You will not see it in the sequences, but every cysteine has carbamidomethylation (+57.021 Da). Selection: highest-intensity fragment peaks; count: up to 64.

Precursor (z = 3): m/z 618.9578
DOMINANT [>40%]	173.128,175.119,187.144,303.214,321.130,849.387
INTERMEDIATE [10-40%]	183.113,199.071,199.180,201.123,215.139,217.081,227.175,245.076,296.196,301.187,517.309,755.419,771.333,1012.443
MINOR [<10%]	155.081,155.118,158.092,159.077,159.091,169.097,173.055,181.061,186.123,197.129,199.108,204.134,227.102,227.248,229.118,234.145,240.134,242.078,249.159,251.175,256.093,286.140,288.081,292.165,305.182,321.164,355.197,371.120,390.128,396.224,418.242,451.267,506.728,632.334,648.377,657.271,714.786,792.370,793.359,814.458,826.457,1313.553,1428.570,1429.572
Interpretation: VTLLDGS[+27.9949]EYGCDVDKR [fairly high, 85%]; other [very low, 15%]
Formula: C77H123N21O30S; Theoretical neutral mass: 1853.8465 Da; Precursor error: +2.7 ppm; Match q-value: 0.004
Matched peaks: 175.119 [y1+], 303.214 [y2+], 418.242 [y3+], 517.309 [y4+], 632.334 [y5+], 792.370 [y6+], 849.387 [y7+], 1012.443 [y8+], 506.728 [y8++], 1313.553 [y11+], 657.271 [y11++], 1428.570 [y12+], 714.786 [y12++], 771.333 [y13++], 201.123 [b2+], 158.092 [y1-NH3+], 183.113 [b2-H2O+], 296.196 [b3-H2O+], 173.128 [a2+], 173.055 [internal DG], 187.144 [internal TL-CO], 197.129 [internal TL-H2O], 199.180 [internal LL-CO], 215.139 [internal TL], 217.081 [internal S[+27.9949]E-CO], 227.175 [internal LL], 229.118 [internal LD], 245.076 [internal S[+27.9949]E], 286.140 [internal LDG], 288.081 [internal DGS[+27.9949]]

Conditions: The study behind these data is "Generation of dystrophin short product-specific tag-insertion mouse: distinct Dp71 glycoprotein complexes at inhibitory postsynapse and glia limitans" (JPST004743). Sample organism: Mus musculus. The proteins had been digested by trypsin. Run on Q Exactive, fragmented with HCD.